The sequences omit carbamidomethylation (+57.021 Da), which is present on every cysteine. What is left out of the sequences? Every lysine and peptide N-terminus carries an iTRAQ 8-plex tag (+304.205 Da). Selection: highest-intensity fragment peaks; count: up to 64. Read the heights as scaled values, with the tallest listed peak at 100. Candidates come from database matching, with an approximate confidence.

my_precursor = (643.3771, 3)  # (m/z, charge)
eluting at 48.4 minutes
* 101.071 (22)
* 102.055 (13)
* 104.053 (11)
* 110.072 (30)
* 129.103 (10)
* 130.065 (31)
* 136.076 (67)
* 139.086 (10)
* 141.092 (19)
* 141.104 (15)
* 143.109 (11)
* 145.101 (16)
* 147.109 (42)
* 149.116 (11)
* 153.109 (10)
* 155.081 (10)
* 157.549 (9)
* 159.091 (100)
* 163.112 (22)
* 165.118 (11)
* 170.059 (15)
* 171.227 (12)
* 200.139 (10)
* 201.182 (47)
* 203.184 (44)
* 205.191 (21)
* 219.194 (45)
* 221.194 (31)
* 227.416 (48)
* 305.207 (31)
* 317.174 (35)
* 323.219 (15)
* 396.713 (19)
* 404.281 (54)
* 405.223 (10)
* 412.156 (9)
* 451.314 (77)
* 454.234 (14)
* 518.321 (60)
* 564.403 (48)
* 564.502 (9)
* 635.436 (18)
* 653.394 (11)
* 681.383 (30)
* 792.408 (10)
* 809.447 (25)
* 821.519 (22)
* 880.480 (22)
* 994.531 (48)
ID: VNYQANIWALK (firm, 99%)
Formula: C76[13C]14H142N22[15N]2O22
Calculated monoisotopic mass: 1927.1141 Da
Error: -2.4 ppm
Share of listed intensity explained: 47%
Bond coverage: 10 of 10
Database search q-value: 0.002
Source protein: S-methyl-5'-thioadenosine phosphorylase (MTAP, A0A452EN12)
Position in protein: 72-82
Taxon: Capra hircus
Observed mass: 1927.109 Da
Stretches of unproven order: none
Assignments: 159.091 imm. W, 451.314 y1, 136.076 imm. Y, 518.321 b2, 404.281 b1, 564.403 y2, 994.531 b6, 681.383 b3, 809.447 b4, 821.519 y4, 880.480 b5, 101.071 imm. Q, 635.436 y3, 653.394 a3, 792.408 b4-NH3

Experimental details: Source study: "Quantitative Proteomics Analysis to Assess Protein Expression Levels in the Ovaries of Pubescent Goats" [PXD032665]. The sample derives from Capra hircus. Experimental condition: strain: Anhui white goat; material: ovary; itraq mix: prepubertal and pubertal ovaries. Protease used: trypsin. Instrument: Q Exactive HF.